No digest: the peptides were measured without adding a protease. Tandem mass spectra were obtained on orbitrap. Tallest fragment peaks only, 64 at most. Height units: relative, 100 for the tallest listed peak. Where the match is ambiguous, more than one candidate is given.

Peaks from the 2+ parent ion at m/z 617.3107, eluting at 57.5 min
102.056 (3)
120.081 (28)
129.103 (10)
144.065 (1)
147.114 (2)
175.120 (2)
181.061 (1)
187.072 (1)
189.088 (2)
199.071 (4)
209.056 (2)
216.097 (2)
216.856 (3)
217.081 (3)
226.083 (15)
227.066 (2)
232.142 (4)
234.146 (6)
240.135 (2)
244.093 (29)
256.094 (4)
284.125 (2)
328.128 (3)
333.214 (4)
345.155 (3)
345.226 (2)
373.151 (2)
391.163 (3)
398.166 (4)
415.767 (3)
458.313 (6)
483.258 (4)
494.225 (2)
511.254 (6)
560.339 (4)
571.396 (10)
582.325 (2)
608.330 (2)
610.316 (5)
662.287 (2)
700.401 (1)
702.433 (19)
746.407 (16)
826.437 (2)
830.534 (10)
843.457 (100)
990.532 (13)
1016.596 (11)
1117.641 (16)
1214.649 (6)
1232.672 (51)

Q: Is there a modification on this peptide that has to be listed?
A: No, none.

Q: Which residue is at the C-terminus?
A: Lysine [K].

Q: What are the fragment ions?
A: a1 102.056 | immonium F 120.081 | y1-18 129.103 | y1 147.114 | int. GE 187.072 | a2 216.097 | b2-18 226.083 | b2-17 227.066 | y2 234.146 | b2 244.093 | int. PGE 284.125 | y3 333.214 | b3-18 373.151 | b3 391.163 | int. PGEN 398.166 | int. PGENI 511.254 | y5 560.339 | y7 746.407 | y8-17 826.437 | y8 843.457 | y9 990.532

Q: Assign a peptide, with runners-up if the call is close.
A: ENFPGENIVSK
Confidence: 0.99
Probably co-isolated: DTGEKMILIGR (2+, m/z 616.84): y1 175.120 | b2 217.081 | y2 232.142 | y3 345.226 | y4 458.313 | y5 571.396 | b6 662.287 | y6 702.433 | y7 830.534 | y9 1016.596 | y10 1117.641